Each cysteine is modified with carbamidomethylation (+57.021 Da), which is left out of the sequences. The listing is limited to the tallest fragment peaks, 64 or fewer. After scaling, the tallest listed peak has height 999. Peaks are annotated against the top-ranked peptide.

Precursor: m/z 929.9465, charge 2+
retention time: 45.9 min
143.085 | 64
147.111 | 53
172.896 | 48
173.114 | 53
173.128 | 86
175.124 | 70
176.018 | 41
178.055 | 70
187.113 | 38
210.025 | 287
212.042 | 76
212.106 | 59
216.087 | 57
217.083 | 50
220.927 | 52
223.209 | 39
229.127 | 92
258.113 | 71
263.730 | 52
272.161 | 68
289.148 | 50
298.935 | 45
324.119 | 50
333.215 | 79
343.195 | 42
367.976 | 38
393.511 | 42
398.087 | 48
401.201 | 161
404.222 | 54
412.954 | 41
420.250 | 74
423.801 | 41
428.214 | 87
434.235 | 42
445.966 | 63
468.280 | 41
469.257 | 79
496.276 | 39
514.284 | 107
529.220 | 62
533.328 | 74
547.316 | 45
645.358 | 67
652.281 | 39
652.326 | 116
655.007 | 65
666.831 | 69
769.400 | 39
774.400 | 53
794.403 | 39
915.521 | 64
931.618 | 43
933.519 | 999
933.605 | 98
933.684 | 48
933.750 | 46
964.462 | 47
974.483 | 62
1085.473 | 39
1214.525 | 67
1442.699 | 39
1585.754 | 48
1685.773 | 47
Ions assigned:
404.222	y4
645.358	y6
774.400	y7
974.483	y9
529.220	b5
1085.473	b10
1214.525	b11
229.127	y2-NH3
1442.699	y13-NH3
Top candidate: AAEQEAREAEEQLSAAR
Posterior probability: 90%
Modifications: none
Formula: C74H123N25O31
Monoisotopic mass: 1857.8817 Da
Matched intensity: 11%
Bond coverage: 5 of 16

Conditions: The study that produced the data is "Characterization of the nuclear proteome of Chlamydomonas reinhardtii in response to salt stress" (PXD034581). Sample species: Chlamydomonas reinhardtii. The study examines how the green alga Chlamydomonas reinhardtii adapts to moderate salt stress, which raises neutral lipid content without slowing growth. Exponential-phase cultures were given 0.1 M NaCl or plain TAP medium for 24 hours, and the nuclear proteome was compared in three biological replicates per condition. Sample details: strain: CC-503 cw92 mt+; material: cells; extract: nuclear proteins; medium: TAP medium; time: 24 h. Enzymatic digestion was performed using trypsin. The experiment used maXis as its mass spectrometer.